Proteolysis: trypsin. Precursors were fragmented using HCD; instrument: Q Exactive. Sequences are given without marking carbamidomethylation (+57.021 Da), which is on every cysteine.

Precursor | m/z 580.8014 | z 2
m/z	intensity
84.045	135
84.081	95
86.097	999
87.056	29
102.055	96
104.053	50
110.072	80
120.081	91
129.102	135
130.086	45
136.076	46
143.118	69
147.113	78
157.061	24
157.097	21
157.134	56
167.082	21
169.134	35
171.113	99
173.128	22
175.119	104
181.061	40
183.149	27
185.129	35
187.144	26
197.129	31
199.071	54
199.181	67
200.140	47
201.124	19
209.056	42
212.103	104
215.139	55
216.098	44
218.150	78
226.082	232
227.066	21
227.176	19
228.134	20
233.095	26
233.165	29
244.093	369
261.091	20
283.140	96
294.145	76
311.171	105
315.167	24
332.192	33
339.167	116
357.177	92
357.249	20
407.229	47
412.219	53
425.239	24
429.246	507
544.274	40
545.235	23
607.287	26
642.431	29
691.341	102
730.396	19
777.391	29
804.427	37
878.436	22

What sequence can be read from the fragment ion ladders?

The precursor ion at m/z 580.8014 carries charge 2+, so its neutral mass is 1159.588 Da.

y ions, from the C-terminus, starting at water plus a proton (19.018):
y1 147.113: +128.095 = K
y2 218.150: +71.037 = A
y3 332.192: +114.042 = N
y4 429.246: +97.054 = P
y5 544.274: +115.028 = D
y6 691.341: +147.067 = F
y7 804.427: +113.086 = L/I
From the last y ion up to MH+: 356.17 = an unresolved gap

b ladder, read from the N-terminal end, beginning with a proton (1.007):
b2 244.093: +243.086 = tentatively D + Q, or E + N, or G + W, order unknown
b3 357.177: +113.084 = L/I

From these steps alone: [243.086]LLFDPNAK. I and L are not distinguished.

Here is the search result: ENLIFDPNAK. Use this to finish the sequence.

Gap 243.086 -> EN (243.086)
The peptide's calculated mass is 1159.587 Da.

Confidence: 0.99
Identified fragments: 147.113: y1 | 218.150: y2 | 332.192: y3 | 429.246: y4 | 544.274: y5 | 691.341: y6 | 804.427: y7 | 244.093: b2 | 357.177: b3 | 129.102: y1-H2O | 130.086: y1-NH3 | 200.140: y2-H2O | 201.124: y2-NH3 | 315.167: y3-NH3 | 412.219: y4-NH3 | 226.082: b2-H2O | 227.066: b2-NH3 | 339.167: b3-H2O | 102.055: a1 | 216.098: a2 | 199.181: int(LI-CO) | 212.103: int(PN) | 227.176: int(LI) | 228.134: int(NL) | 283.140: int(PNA) | 84.045: E-H2O immonium | 84.081: K-NH3 immonium | 86.097: L/I immonium | 87.056: N immonium | 120.081: F immonium